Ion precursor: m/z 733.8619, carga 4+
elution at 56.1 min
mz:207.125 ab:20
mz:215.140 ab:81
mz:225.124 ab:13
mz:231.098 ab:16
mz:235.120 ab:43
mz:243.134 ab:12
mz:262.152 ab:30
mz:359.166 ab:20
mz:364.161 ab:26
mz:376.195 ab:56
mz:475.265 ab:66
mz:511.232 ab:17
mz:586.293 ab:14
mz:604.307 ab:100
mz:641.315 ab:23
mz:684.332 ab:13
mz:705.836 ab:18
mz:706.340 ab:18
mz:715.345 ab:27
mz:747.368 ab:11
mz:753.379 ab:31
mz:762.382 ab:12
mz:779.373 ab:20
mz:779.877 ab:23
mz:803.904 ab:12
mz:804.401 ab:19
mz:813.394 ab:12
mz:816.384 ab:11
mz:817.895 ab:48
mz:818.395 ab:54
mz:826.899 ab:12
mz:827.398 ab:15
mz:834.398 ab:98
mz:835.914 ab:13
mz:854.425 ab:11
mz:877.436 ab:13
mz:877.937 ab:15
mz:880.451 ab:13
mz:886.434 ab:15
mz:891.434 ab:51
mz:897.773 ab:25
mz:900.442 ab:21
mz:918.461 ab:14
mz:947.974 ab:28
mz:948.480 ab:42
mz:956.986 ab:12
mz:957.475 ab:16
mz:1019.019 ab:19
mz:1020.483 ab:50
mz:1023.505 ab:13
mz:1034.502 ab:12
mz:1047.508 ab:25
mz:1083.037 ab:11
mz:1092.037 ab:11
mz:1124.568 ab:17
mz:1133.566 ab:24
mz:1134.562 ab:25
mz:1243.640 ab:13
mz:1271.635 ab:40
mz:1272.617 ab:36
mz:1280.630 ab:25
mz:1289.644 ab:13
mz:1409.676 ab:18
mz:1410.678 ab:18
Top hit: ELESSRPVE(+14.02)TFPHEFLWTEEVNSR
ID confidence: 0.85
Precursor mass error: +5.0 ppm
Share of listed intensity explained: 80%
Cleavages seen: 12 of 23
Order not shown by the fragments: E1-L2, S4-F11, P12-H13, T18-E19, S23-R24
What each peak is: 262.152: y2, 376.195: y3, 475.265: y4, 604.307: y5, 834.398: y7, 1020.483: y8, 1133.566: y9, 1280.630: y10, 1409.676: y11, 854.425: y21+++, 243.134: b2, 1289.644: b11, 762.382: b13++, 826.899: b14++, 900.442: b15++, 956.986: b16++, 359.166: y3-NH3, 586.293: y5-H2O, 715.345: y6-H2O, 816.384: y7-H2O, 813.394: y13-H2O++, 225.124: b2-H2O, 684.332: b6-H2O, 880.451: b8-H2O, 1023.505: b9-H2O, 1124.568: b10-H2O, 1271.635: b11-H2O, 1272.617: b11-NH3, 753.379: b13-H2O++, 817.895: b14-H2O++, 818.395: b14-NH3++, 891.434: b15-H2O++, 947.974: b16-H2O++, 1092.037: b18-NH3++, 215.140: a2, 207.125: internal-PH-CO, 231.098: internal-TE, 235.120: internal-PH, 364.161: internal-PHE, 511.232: internal-FPHE, 827.398: b14++ M+1, 948.480: b16-H2O++ M+1, 1134.562: y9 M+1, 1410.678: y11 M+1

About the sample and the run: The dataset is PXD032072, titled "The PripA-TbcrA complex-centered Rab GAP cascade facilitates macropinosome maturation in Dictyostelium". The sample comes from Dictyostelium discoideum. Digested with trypsin. Mass spectrometer: Q Exactive. Fragmentation method: HCD.